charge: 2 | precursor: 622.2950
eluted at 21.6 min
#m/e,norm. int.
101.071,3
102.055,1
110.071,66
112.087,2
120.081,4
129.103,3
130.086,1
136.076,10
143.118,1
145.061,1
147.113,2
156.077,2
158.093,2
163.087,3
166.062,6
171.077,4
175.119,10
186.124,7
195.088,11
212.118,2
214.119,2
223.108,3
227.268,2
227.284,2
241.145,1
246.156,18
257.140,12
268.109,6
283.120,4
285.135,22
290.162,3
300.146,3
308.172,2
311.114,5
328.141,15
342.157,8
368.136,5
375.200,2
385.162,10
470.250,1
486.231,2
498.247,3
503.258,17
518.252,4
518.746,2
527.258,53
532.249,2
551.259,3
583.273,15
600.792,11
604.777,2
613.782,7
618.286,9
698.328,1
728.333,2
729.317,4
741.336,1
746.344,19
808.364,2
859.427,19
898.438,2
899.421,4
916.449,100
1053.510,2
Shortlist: {"[Carbamyl]-FHGLQDQEAR": "85%"}
Modified residues: carbamylation on the N-terminus | Monoisotopic mass: 1242.5741 Da | Intensity explained: 73% | Bonds covered: 9 of 9 | Order not shown by the fragments: none
Fragment annotation: 101.071 = imm. Q, 102.055 = imm. E, 110.071 = imm. H, 112.087 = imm. R-NH3, 120.081 = imm. F, 158.093 = y(1)-NH3, 163.087 = a(1), 175.119 = y(1), 195.088 = int. HG, 246.156 = y(2), 300.146 = a(2), 308.172 = int. HGL, 328.141 = b(2), 375.200 = y(3), 385.162 = b(3), 470.250 = a(4), 486.231 = y(4)-NH3, 498.247 = b(4), 503.258 = y(4), 518.252 = y(9)-H2O 2+, 518.746 = y(9)-NH3 2+, 527.258 = y(9) 2+, 613.782 = precursor-NH3 2+, 618.286 = y(5), 728.333 = y(6)-H2O, 729.317 = y(6)-NH3, 741.336 = b(6), 746.344 = y(6), 859.427 = y(7), 898.438 = y(8)-H2O, 899.421 = y(8)-NH3, 916.449 = y(8), 1053.510 = y(9)

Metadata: Digestion was done with trypsin. Fragmentation mode: HCD.